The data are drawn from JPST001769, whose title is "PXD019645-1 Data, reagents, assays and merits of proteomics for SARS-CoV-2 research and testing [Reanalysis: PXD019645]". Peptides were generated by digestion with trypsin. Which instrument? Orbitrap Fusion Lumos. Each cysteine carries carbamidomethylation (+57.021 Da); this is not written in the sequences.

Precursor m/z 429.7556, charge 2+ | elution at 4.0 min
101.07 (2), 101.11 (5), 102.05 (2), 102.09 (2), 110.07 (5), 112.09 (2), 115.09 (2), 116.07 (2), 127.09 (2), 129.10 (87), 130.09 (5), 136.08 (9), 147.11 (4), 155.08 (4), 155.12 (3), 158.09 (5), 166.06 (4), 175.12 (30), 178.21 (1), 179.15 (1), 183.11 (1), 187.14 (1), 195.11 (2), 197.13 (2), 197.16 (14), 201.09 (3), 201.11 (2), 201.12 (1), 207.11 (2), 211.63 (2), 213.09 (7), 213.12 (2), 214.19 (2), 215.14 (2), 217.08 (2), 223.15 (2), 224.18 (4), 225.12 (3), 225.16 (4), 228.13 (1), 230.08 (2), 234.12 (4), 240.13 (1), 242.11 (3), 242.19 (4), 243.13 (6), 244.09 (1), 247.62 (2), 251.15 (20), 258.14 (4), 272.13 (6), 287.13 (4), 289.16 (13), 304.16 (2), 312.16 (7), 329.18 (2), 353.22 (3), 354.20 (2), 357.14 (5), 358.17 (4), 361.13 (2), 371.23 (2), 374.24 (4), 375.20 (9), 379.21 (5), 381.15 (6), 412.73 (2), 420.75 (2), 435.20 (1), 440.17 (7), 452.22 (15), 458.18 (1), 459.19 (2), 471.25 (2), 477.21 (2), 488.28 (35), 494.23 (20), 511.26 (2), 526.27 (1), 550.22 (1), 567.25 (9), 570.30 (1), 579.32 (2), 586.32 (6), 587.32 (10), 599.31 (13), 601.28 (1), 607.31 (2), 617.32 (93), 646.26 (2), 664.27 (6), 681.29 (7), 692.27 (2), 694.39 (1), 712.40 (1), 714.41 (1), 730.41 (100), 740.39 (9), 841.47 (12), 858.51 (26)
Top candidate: KLELAER
Certainty: 99%
Formula: C37H67N11O12
Mass error: -0.5 ppm
Matched intensity: 49%
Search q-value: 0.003
Fragment annotation: 175.12 is y1, 304.16 is y2, 375.20 is y3, 488.28 is y4, 617.32 is y5, 730.41 is y6, 242.19 is b2, 371.23 is b3, 158.09 is y1-NH3, 287.13 is y2-NH3, 358.17 is y3-NH3, 471.25 is y4-NH3, 599.31 is y5-H2O, 712.40 is y6-H2O, 224.18 is b2-H2O, 225.16 is b2-NH3, 353.22 is b3-H2O, 354.20 is b3-NH3, 101.11 is a1, 214.19 is a2, 420.75 is p-H2O++, 858.51 is p, 201.09 is AE internal, 215.14 is LE-CO internal, 225.12 is LE-H2O internal, 243.13 is LE internal, 102.05 is imm. E, 112.09 is imm. R-NH3
Looks chimeric with: LHQDINDYNR [z=3] - 251.15 is b2, 289.16 is y2, 379.21 is b3, 452.22 is y3, 494.23 is b4, 567.25 is y4, 607.31 is b5, 681.29 is y5